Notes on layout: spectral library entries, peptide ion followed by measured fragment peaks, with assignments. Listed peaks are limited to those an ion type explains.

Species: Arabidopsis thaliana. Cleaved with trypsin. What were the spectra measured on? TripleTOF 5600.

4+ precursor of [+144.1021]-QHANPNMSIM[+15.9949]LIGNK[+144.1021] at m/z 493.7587
110.071	20	immonium H
245.177	13	a_1
291.221	33	y_1
323.149	13	internal HAN
405.258	29	y_2
410.224	19	b_2
462.287	100	y_3
487.301	13	internal IM[+15.9949]LI
489.274	14	parent-H2O^4
503.730	50	b_8-H2O^2
512.744	27	b_8^2
560.278	24	b_9-H2O^2
575.374	27	y_4
595.314	24	b_4
688.441	22	y_5
699.347	24	b_11^2
806.400	20	b_6
1006.461	17	b_8-H2O
1137.556	10	b_9
1266.605	10	b_10-H2O
1284.613	48	b_10
Confidence: fairly confident

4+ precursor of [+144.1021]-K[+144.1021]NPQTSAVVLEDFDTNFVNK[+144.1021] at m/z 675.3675
217.083	13	internal DT
263.099	10	internal DF
291.213	39	y_1
314.700	11	b_3^2
388.233	26	y_2-NH3
405.256	100	y_2
463.760	16	b_6-H2O^2
499.779	9	b_7-NH3^2
504.322	79	y_3
514.312	12	b_2-NH3
531.359	35	b_2
651.387	21	y_4
671.120	12	parent-NH3^4
671.366	14	parent-NH3^4+i
728.465	17	a_4
756.457	24	b_4
765.432	10	y_5
857.495	12	b_5
866.483	10	y_6
926.538	12	b_6-H2O
944.532	25	b_6
981.516	9	y_7
982.517	11	y_7+i
997.571	37	b_7-H2O
1015.572	20	b_7
1086.644	10	a_8
1114.641	76	b_8
1213.704	45	b_9
1570.886	43	b_12
1832.964	25	b_14
2195.128	29	b_17
Confidence: confident

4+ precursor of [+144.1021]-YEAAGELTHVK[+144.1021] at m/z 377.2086
136.077	5	immonium Y
215.137	6	internal LT
291.210	79	y_1
352.197	5	internal LTH
390.279	63	y_2
409.214	12	a_2
437.209	33	b_2
464.271	49	y_7^2
464.772	57	y_7^2+i
490.237	14	b_3-H2O
499.792	10	y_8^2
508.249	100	b_3
527.335	24	y_3
579.294	19	b_4
628.393	13	y_4
636.321	9	b_5
741.471	5	y_5
852.494	11	y_6-H2O
870.518	22	y_6
909.517	6	y_7-H2O
Confidence: confident